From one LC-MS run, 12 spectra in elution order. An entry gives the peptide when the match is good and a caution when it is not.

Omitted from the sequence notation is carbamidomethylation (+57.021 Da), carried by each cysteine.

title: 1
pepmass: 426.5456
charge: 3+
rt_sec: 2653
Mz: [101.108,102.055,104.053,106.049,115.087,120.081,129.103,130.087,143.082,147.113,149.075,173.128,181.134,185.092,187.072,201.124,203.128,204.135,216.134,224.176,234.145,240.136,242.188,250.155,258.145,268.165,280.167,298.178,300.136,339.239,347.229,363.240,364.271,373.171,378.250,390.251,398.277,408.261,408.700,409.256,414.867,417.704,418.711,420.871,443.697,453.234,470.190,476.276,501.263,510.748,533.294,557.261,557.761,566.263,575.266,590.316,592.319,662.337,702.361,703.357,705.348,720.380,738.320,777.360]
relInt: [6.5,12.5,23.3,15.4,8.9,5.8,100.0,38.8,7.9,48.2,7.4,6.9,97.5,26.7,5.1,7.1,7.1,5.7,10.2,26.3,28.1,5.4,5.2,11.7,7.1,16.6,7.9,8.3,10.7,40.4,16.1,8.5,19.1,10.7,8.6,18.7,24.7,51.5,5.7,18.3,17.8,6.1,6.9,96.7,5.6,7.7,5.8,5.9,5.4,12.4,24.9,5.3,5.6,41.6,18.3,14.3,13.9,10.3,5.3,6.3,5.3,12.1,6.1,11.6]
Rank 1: KEDKDEGELSK - 0.99
Marked peaks: y1-H2O+ (129.103), precursor-NH3+++ (420.871), y1+ (147.113), b10++ (566.263), y1-NH3+ (130.087), y2+ (234.145), y5+ (533.294), y10++ (575.266), y3+ (347.229), Imm-E (102.055), y9++ (510.748), y7+ (777.360), b5-NH3++ (300.136), b3+ (373.171), y6+ (662.337), y2-H2O+ (216.134), y8++ (453.234), b2+ (258.145), a1+ (101.108), y4+ (476.276), b10-H2O++ isotope (557.761), b2-H2O+ (240.136), b4+ (501.263), b10-H2O++ (557.261)

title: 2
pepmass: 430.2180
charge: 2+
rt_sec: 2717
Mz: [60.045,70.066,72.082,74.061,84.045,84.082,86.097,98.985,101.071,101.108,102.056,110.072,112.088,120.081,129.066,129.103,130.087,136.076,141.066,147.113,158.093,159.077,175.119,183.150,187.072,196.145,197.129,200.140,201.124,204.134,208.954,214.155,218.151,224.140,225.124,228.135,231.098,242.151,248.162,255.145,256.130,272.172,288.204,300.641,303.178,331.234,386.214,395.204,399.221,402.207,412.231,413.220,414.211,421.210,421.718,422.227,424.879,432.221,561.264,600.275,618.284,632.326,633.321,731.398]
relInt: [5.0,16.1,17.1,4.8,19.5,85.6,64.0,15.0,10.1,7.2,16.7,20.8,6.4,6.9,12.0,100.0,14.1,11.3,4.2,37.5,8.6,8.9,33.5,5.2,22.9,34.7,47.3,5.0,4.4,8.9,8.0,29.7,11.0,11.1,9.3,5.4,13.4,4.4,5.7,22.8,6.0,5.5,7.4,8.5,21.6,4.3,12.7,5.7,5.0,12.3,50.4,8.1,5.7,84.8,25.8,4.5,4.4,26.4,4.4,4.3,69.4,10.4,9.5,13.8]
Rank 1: QIGEEQR - 0.99
Marked peaks: precursor-H2O++ (421.210), y5+ (618.284), Imm-L/I (86.097), y1+ (175.119), a2+ (214.155), y3+ (432.221), y2+ (303.178), Imm-E-H2O (84.045), Imm-E (102.056), b2-H2O+ (224.140), a1+ (101.071), b2-NH3+ (225.124), y1-NH3+ (158.093), y5-H2O++ (300.641), Imm-R-NH3 (112.088), y3-H2O+ (414.211), b2+ (242.151), y4+ (561.264), y5-H2O+ (600.275)

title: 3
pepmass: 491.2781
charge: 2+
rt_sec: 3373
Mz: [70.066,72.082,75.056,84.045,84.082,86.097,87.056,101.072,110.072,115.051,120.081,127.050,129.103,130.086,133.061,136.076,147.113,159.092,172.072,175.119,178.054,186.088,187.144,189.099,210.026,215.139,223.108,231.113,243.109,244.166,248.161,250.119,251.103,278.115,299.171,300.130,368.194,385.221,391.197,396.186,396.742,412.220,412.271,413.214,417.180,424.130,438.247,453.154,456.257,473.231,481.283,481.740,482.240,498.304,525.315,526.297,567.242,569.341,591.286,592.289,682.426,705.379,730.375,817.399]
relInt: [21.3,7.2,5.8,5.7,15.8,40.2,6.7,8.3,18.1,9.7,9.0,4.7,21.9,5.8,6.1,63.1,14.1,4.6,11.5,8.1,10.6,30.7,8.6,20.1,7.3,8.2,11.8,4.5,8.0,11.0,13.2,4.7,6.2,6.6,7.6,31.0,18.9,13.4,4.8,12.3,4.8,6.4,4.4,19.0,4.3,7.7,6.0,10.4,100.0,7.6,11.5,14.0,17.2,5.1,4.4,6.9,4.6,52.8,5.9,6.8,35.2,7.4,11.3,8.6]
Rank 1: RAVEIHEK - 0.80
Marked peaks: b4+ (456.257), b5+ (569.341), Imm-L/I (86.097), y1-H2O+ (129.103), y3+ (413.214), Imm-H (110.072), Imm-K-NH3 (84.082), y1+ (147.113), y3-NH3+ (396.186), Imm-V (72.082), y4+ (526.297), b4-H2O+ (438.247), y1-NH3+ (130.086), Imm-E-H2O (84.045)

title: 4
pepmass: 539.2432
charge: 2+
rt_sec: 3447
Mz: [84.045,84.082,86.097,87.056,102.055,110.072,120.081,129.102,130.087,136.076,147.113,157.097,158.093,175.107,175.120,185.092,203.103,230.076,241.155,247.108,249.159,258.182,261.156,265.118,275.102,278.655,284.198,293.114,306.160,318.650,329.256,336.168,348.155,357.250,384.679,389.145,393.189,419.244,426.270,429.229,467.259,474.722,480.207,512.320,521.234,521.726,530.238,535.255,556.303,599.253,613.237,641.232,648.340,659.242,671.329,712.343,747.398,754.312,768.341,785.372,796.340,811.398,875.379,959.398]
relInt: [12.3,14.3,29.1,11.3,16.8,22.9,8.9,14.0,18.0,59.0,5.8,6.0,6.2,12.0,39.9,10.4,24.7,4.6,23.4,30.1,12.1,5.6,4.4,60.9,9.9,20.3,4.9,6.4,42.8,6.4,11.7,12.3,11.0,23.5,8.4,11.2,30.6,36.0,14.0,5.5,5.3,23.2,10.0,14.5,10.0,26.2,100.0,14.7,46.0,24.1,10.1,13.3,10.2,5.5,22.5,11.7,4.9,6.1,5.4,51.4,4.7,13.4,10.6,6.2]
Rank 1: EYNDHIMR - 0.99
Marked peaks: precursor-H2O++ (530.238), a2+ (265.118), Imm-Y (136.076), y6+ (785.372), y4+ (556.303), y2+ (306.160), y1+ (175.120), y3+ (419.244), y6++ (393.189), Imm-L/I (86.097), y7++ (474.722), Imm-H (110.072), y5+ (671.329), y4++ (278.655), a1+ (102.055), b5-H2O+ (641.232), Imm-E-H2O (84.045), y5++ (336.168), Imm-N (87.056), b3-H2O+ (389.145), b2-H2O+ (275.102), y6-NH3++ (384.679), b2+ (293.114), y1-NH3+ (158.093), b6-H2O+ (754.312), b5+ (659.242), y6-NH3+ (768.341), internal ND (230.076)

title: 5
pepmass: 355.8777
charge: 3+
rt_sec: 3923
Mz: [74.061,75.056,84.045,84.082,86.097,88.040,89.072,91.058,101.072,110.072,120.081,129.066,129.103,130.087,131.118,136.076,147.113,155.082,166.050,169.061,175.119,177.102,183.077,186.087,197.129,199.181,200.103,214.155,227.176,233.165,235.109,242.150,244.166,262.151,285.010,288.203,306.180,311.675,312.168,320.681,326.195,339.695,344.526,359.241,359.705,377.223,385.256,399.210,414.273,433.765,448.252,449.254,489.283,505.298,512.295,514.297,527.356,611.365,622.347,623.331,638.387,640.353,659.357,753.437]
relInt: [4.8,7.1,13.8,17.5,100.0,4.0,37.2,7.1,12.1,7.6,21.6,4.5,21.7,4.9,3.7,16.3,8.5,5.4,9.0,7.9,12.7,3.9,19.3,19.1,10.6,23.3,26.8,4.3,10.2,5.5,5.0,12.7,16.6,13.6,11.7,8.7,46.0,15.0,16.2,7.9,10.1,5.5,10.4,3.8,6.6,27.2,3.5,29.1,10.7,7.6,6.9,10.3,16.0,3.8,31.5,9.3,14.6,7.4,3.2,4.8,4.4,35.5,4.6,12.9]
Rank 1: AQILQIHSR - 0.99
Marked peaks: Imm-L/I (86.097), y5+ (640.353), y4+ (512.295), y3+ (399.210), y6++ (377.223), b2+ (200.103), internal IL-CO (199.181), b2-NH3+ (183.077), y5-NH3++ (312.168), y8-NH3++ (489.283), y5-H2O++ (311.675), Imm-Q-NH3 (84.045), y2+ (262.151), y6+ (753.437), y1+ (175.119), internal QI (242.150), Imm-Q (101.072), internal IL (227.176), y5++ (320.681), Imm-H (110.072), y7++ (433.765), y5-NH3+ (623.331), internal QI-CO (214.155), y5-H2O+ (622.347)

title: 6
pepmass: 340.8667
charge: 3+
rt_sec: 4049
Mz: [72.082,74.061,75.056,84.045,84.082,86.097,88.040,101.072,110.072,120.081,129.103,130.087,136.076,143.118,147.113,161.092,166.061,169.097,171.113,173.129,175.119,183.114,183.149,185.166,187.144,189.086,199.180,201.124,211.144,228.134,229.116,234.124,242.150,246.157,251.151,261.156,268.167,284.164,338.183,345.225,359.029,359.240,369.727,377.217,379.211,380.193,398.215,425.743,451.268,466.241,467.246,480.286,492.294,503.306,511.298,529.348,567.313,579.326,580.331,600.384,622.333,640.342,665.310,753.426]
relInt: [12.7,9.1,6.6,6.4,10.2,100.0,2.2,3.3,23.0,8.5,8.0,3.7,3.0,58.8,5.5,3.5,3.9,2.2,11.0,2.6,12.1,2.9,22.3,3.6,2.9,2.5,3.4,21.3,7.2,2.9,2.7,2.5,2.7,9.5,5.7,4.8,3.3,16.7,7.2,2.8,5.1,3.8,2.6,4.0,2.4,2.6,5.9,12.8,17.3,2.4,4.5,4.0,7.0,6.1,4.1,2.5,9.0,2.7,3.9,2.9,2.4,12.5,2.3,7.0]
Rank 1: GIPIEIHNK - 0.99
Marked peaks: Imm-L/I (86.097), a2+ (143.118), Imm-H (110.072), internal IP-CO (183.149), y7+++ (284.164), y7++ (425.743), y5+ (640.342), b2+ (171.113), Imm-K-NH3 (84.082), y1++ (74.061), y1-H2O+ (129.103), internal IP (211.144), y6+ (753.426), Imm-E-H2O (84.045), y3+ (398.215), internal IH (251.151), y1+ (147.113), y2+ (261.156), y4+ (511.298), y6++ (377.217), y1-NH3+ (130.087), b3+ (268.167), internal EIH (380.193), y5-H2O+ (622.333)

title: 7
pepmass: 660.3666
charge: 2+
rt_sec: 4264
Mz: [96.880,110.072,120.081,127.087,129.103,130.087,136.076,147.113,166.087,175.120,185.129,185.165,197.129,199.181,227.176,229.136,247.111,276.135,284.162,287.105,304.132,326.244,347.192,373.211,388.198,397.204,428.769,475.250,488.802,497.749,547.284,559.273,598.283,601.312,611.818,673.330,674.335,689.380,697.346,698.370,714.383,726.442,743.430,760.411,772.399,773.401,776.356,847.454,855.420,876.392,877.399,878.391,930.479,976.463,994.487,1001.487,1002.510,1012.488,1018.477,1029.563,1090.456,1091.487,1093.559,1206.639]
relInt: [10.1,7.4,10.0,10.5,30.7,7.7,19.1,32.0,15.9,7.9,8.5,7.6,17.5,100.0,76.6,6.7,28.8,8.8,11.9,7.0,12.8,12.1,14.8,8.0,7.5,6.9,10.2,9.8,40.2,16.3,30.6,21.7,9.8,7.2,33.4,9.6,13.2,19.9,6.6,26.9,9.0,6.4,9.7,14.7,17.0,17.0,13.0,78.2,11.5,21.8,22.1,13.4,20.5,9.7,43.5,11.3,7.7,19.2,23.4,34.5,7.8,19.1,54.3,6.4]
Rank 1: IIVM[+15.9949]SATLQAEK - 0.99
Marked peaks: a2+ (199.181), y8+ (847.454), b2+ (227.176), y10+ (1093.559), y9+ (994.487), y10-CH4SO+ (1029.563), y1+ (147.113), y1-H2O+ (129.103), y10++ (547.284), internal VM[+15.9949] (247.111), y6+ (689.380), y9++ (497.749), y3+ (347.192), y7+ (760.411), b3+ (326.244), y4+ (475.250), b7-H2O+ (714.383), internal SATL (373.211), y1-NH3+ (130.087), y11+ (1206.639)
Further peaks fit a co-eluting peptide: KM[+15.9949]PVSNVIDVSETPEGEK, 3+, precursor 658.99. Ions: b2+ (276.135), y5+ (559.273), b6+ (673.330), b7+ (772.399), y8+ (876.392)

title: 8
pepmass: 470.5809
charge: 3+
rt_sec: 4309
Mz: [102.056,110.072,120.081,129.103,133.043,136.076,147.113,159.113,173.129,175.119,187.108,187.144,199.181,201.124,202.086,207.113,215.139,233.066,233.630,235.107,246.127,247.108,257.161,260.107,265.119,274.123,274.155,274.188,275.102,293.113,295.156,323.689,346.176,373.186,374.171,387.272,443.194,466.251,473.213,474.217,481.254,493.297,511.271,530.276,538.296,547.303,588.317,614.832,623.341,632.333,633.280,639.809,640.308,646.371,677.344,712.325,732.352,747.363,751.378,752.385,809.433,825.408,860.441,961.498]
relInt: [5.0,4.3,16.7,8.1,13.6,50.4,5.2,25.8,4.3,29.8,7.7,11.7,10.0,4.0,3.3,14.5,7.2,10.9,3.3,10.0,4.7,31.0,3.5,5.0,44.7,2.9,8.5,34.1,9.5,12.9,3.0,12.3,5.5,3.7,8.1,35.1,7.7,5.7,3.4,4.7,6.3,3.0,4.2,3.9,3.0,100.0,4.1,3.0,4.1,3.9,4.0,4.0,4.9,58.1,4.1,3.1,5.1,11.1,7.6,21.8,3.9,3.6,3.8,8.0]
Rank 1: YATLTIDEAEKR - 0.99
Marked peaks: Imm-Y (136.076), y1+ (175.119), a2+ (207.113), y6+ (747.363), b2+ (235.107), y8+ (961.498), y8++ (481.254), Imm-E (102.056), y10++ (588.317), y5+ (632.333), y7+ (860.441), y11-H2O++ (614.832)

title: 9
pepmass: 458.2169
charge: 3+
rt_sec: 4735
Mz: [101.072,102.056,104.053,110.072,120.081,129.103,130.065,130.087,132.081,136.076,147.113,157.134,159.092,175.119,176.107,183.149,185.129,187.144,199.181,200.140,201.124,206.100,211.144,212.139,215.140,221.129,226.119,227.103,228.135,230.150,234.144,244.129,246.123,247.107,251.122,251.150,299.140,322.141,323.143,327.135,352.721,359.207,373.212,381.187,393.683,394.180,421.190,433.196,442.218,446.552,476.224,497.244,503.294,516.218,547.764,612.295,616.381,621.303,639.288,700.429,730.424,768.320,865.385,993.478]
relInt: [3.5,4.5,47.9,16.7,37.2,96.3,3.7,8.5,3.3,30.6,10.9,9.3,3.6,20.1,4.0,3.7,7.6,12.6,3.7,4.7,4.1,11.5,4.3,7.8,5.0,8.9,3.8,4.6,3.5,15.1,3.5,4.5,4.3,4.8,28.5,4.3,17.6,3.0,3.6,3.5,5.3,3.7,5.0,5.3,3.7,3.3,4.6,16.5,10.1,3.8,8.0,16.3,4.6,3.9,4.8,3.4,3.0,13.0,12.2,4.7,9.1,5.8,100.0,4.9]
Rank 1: MFTKPEYWDR - 0.99
Marked peaks: y6+ (865.385), Imm-M (104.053), Imm-F (120.081), Imm-Y (136.076), a2+ (251.122), y1+ (175.119), y6++ (433.196), y7++ (497.244), internal TK (230.150), y9++ (621.303), y4+ (639.288), y3+ (476.224), internal TK-H2O (212.139), y7+ (993.478), y8++ (547.764), internal PE (227.103), Imm-E (102.056), b4-NH3++ (246.123), Imm-W (159.092), y9-H2O++ (612.295)

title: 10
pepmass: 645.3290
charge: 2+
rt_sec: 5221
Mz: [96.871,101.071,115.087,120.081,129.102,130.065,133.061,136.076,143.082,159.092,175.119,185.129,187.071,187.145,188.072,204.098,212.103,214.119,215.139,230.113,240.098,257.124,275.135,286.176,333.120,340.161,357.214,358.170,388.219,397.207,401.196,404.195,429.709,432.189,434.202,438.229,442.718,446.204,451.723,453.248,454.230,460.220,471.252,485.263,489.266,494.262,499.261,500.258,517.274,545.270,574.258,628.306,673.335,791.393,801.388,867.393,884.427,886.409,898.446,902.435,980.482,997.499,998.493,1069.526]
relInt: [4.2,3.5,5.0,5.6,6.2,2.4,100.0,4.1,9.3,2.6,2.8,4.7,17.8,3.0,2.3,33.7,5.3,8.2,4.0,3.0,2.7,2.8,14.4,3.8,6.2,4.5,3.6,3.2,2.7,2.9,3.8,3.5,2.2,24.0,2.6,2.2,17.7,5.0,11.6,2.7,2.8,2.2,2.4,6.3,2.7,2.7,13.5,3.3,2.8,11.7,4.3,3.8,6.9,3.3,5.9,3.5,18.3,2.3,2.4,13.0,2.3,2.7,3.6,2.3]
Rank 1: [+42.0106]-M[+15.9949]NKIQQINDK - 0.90
Marked peaks: b3+ (432.189), b4+ (545.270), b5+ (673.335), y8-NH3++ (485.263), y1-H2O+ (129.102), b6+ (801.388), b6++ (401.196), Imm-Q (101.071), a3+ (404.195), y3-H2O+ (358.170), a4+ (517.274), b2-CH4SO+ (240.098), y4+ (489.266), y4-H2O+ (471.252)

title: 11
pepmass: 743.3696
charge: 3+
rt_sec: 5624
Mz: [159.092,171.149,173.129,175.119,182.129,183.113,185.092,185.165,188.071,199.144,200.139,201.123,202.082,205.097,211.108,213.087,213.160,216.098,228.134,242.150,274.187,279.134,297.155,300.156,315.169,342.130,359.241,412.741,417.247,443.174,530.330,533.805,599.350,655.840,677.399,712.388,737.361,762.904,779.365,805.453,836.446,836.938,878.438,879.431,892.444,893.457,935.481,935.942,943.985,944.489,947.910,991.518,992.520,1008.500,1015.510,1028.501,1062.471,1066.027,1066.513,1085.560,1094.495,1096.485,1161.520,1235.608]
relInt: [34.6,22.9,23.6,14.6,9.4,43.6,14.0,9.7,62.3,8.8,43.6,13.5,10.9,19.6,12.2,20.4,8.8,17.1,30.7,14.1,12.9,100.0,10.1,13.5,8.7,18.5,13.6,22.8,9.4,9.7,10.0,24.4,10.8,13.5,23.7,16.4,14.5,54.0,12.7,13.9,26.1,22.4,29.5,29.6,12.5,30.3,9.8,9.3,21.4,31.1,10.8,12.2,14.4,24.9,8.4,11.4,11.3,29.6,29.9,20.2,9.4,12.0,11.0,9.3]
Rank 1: PDETNFTIEDIEPRPDALR - 0.99
Marked peaks: y13++ (762.904), y16++ isotope (944.489), y15++ (893.457), y18++ (1066.027), y14++ (836.446), y17++ (1008.500), y9++ (533.805), y7++ (412.741), y16++ (943.985), b2+ (213.087), b3+ (342.130), y12++ (712.388), y1+ (175.119), precursor-H2O+++ (737.361), a2+ (185.092), y3+ (359.241), y11++ (655.840), internal DAL (300.156), y16-NH3++ (935.481), b4+ (443.174)

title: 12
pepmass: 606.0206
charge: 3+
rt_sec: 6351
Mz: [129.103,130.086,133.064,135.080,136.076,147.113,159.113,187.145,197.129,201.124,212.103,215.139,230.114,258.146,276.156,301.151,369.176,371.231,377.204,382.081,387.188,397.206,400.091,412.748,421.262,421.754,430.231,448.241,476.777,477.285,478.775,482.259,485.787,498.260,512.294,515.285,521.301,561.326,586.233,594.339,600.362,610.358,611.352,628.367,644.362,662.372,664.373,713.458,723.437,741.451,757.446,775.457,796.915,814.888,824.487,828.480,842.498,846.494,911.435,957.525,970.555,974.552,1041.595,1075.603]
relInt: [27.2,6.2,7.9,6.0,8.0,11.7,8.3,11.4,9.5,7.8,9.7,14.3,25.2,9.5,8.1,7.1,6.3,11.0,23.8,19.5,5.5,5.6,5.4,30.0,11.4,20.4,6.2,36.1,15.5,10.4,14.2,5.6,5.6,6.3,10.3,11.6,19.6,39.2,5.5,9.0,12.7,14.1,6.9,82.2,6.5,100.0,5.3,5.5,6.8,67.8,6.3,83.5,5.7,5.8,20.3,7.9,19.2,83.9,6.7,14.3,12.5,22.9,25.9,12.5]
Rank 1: KLEGSILTQALTLATEK - 0.99
Marked peaks: y6+ (662.372), y8+ (846.494), y7+ (775.457), b6+ (628.367), b7+ (741.451), y5+ (561.326), y4+ (448.241), b8-H2O++ (412.748), y1-H2O+ (129.103), b10+ (1041.595), internal TQ (230.114), y3+ (377.204), y9+ (974.552), b8++ (421.754), b8-H2O+ (824.487), b10++ (521.301), b8+ (842.498), b9-H2O++ (476.777), internal LT (215.139), y9-NH3+ (957.525), y9-H2O++ (478.775), b6-H2O+ (610.358), y10+ (1075.603), b9+ (970.555), y1+ (147.113), b5+ (515.285), internal LT-CO (187.145), b3+ (371.231), b10-H2O++ (512.294), internal TQ-H2O (212.103), internal LT-H2O (197.129), b5++ (258.146), y2+ (276.156), y8-H2O+ (828.480), internal SI (201.124), internal TQA (301.151), b7-H2O+ (723.437), y6-H2O+ (644.362), b5-NH3+ (498.260), y7-H2O+ (757.446), y1-NH3+ (130.086), y4-H2O+ (430.231), b9++ (485.787), a7+ (713.458), internal LEGS (387.188)

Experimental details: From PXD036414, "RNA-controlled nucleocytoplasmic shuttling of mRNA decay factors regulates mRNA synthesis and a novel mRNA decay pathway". In terms of species, the sample is from Saccharomyces cerevisiae. FLAG-tagged Xrn1 interactome affinity purified from yeast, separated by SDS-PAGE, in-gel trypsin digestion, LC-MS/MS on Q Exactive. Protease used: trypsin. Spectra were acquired by HCD fragmentation; the instrument was Q Exactive.